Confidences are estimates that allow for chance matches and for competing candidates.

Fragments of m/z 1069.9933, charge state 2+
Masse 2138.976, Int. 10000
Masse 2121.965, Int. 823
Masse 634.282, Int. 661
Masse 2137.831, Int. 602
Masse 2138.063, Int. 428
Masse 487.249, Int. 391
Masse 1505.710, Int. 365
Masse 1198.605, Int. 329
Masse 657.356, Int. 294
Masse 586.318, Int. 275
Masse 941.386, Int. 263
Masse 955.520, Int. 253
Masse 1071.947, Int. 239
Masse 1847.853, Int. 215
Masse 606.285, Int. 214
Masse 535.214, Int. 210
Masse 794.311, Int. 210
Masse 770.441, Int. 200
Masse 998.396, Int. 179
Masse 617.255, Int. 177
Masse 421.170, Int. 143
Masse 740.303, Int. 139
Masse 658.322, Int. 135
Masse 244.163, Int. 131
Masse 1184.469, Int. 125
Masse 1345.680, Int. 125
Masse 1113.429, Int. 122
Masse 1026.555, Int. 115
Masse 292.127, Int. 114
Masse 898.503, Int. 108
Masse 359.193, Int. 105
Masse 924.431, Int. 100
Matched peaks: 244.163 y2, 359.193 y3, 487.249 y4, 586.318 y5, 657.356 y6, 770.441 y7, 898.503 y9, 955.520 y10, 1026.555 y11, 1198.605 y13, 1345.680 y14, 1505.710 y15, 1847.853 y18, 924.431 y18++, 292.127 b2, 421.170 b3, 535.214 b4, 634.282 b5, 794.311 b6, 941.386 b7, 998.396 b8, 1113.429 b9, 1184.469 b10, 617.255 b5-NH3, 606.285 a5, 2138.976 precursor
Peptide candidates:
* YQENVC(cam)FGDAGGALAVQDPK (confident)
Modified residues: carbamidomethylation on C6; Molecular formula: C92H139N25O32S; Calculated mass: 2137.9739 Da; Mass error: -0.9 ppm; Intensity explained: 87%; Bond coverage: 16 of 19; Stretches of unproven order: Y1-Q2, G12-A13, P19-K20

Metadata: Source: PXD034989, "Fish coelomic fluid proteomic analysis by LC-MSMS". The sample was digested using trypsin. The peptides were measured on timsTOF Pro.